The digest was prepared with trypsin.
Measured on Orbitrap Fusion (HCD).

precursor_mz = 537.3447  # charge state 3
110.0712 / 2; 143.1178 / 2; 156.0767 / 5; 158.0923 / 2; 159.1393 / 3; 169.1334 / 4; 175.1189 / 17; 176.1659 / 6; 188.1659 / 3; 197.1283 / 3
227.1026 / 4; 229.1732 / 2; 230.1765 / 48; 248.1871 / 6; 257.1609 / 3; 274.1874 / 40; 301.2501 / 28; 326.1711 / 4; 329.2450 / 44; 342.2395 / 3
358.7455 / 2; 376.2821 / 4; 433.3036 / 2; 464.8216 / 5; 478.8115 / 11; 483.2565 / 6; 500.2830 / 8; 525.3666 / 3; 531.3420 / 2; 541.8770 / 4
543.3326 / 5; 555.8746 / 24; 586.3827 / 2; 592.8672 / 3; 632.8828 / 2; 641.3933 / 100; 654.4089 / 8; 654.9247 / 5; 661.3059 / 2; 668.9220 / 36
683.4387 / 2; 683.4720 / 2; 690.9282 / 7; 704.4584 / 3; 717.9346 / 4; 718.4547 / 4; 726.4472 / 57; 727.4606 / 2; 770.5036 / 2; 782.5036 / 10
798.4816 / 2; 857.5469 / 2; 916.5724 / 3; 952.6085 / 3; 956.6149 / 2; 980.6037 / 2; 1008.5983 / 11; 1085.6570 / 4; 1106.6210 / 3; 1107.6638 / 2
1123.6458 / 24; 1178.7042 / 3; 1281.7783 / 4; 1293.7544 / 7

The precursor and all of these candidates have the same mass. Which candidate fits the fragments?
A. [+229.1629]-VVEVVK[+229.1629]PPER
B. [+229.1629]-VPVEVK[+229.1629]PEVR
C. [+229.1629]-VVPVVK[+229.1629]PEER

Final answer: B, [+229.1629]-VPVEVK[+229.1629]PEVR. Match counts for b and y ions: 5 for A, 17 for B and 8 for C.

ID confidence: confident
Fragment annotation: y1-NH3 at 158.0923, int. PV-CO at 169.1334, y1 at 175.1189, int. PV at 197.1283, int. PE at 227.1026, y2-NH3 at 257.1609, y2 at 274.1874, a1 at 301.2501, int. PVE at 326.1711, b1 at 329.2450, y6²⁺ at 478.8115, y4-NH3 at 483.2565, y4 at 500.2830, b3 at 525.3666, prec-H2O³⁺ at 531.3420, y7²⁺ at 543.3326, b6²⁺ at 555.8746, int. EVK[+229.1629] at 586.3827, y8²⁺ at 592.8672, y9-NH3²⁺ at 632.8828, y9²⁺ at 641.3933, b4 at 654.4089, b8²⁺ at 668.9220, b9²⁺ at 718.4547, int. PVEVK[+229.1629] at 782.5036, y5 at 857.5469, y6 at 956.6149, y7 at 1085.6570, y9 at 1281.7783